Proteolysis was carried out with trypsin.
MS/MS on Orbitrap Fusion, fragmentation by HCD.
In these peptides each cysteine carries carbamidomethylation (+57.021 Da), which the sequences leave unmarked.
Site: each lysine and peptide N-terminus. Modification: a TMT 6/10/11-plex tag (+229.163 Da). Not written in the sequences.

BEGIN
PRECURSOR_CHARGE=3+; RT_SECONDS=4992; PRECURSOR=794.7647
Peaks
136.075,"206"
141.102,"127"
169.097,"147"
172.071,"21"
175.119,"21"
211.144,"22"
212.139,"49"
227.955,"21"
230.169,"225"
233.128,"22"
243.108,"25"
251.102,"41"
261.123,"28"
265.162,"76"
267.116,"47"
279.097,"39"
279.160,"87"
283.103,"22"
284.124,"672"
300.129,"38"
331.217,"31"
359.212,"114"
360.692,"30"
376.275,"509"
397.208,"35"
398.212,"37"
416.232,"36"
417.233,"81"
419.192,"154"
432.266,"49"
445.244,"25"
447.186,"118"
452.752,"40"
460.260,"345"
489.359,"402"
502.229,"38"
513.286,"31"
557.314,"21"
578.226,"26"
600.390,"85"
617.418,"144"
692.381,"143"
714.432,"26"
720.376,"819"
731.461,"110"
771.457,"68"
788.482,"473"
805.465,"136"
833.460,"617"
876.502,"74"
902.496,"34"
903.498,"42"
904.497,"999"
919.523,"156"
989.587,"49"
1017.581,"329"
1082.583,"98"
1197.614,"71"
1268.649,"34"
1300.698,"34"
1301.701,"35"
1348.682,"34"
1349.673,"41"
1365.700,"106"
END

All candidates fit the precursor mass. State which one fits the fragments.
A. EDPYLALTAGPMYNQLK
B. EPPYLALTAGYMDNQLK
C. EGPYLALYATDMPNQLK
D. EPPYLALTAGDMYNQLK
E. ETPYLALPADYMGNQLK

E - ETPYLALPADYMGNQLK.

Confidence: 99%
Ions assigned: 376.275 (y1), 489.359 (y2), 617.418 (y3), 731.461 (y4), 788.482 (y5), 919.523 (y6), 1082.583 (y7), 1197.614 (y8), 1268.649 (y9), 1365.700 (y10), 359.212 (b1), 460.260 (b2), 557.314 (b3), 720.376 (b4), 833.460 (b5), 904.497 (b6), 1017.581 (b7), 1300.698 (b10), 600.390 (y3-NH3), 714.432 (y4-NH3), 771.457 (y5-NH3), 902.496 (y6-NH3), 1348.682 (y10-NH3), 331.217 (a1), 432.266 (a2), 692.381 (a4), 805.465 (a5), 876.502 (a6), 989.587 (a7), 141.102 (internal PA-CO), 169.097 (internal PA), 172.071 (internal GN), 211.144 (internal LP), 233.128 (internal PY-CO), 243.108 (internal NQ), 251.102 (internal DY-CO), 261.123 (internal PY), 279.097 (internal DY), 284.124 (internal PAD), 300.129 (internal GNQ), 397.208 (internal LPAD), 445.244 (internal PYLA), 447.186 (internal PADY), 578.226 (internal PADYM), 136.075 (imm Y), 230.169 (intact tag), 1301.701 (b10+i), 1349.673 (y10-NH3+i)